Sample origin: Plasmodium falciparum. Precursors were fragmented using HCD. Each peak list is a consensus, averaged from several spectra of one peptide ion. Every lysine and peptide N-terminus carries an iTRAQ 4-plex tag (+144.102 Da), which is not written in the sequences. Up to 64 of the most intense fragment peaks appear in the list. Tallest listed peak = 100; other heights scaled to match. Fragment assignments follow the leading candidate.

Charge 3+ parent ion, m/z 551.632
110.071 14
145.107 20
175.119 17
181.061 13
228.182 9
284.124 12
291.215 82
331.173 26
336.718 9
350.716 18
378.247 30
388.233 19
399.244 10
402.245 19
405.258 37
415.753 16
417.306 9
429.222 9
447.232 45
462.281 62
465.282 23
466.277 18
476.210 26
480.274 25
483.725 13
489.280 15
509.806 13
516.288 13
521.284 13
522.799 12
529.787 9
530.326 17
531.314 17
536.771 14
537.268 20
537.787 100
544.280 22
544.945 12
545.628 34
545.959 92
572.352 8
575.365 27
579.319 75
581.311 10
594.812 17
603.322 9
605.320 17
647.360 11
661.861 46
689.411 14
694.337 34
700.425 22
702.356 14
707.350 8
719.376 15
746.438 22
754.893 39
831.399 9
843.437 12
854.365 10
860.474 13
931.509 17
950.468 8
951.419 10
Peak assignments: 145.107 is intact tag; 291.215 is y1; 331.173 is b2; 378.247 is y2; 415.753 is b5^2; 465.282 is y3; 480.274 is b6^2; 516.288 is int. KNE; 537.787 is b7^2; 545.628 is p-H2O^3; 545.959 is p-NH3^3; 579.319 is y4; 594.812 is b8^2; 605.320 is y8^2; 661.861 is y9^2; 719.376 is y10^2
Candidates:
- ADLKNEDNSSK (confidence 99%)
Modifications: only the fixed ones
Chemical formula: C60[13C]9H117N18[15N]3O25
Order not fixed by the main ion series: K4-N5